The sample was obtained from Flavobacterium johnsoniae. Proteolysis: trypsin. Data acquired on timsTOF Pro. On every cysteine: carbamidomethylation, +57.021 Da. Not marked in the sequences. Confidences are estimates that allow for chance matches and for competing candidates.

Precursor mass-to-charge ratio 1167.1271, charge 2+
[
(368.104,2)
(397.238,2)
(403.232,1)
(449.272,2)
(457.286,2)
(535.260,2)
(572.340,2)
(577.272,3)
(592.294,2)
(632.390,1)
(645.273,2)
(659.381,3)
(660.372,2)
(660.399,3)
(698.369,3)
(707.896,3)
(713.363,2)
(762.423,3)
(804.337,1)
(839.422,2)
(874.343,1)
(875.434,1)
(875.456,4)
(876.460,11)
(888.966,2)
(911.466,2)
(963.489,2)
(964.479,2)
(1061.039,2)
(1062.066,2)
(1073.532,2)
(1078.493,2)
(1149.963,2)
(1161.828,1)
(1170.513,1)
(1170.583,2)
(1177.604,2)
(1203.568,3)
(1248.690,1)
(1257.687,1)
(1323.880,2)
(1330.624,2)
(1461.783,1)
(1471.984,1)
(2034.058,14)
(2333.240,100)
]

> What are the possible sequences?
IVSPVYTN[Deamidated]PIATISSSWLDIR
Confidence in the match: high

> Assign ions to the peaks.
397.238  b4
403.232  y3
659.381  b6
875.456  b8
876.460  y7
963.489  y8
1061.039  y19^2+
1177.604  y10
1257.687  b12
2034.058  y18
2333.240  p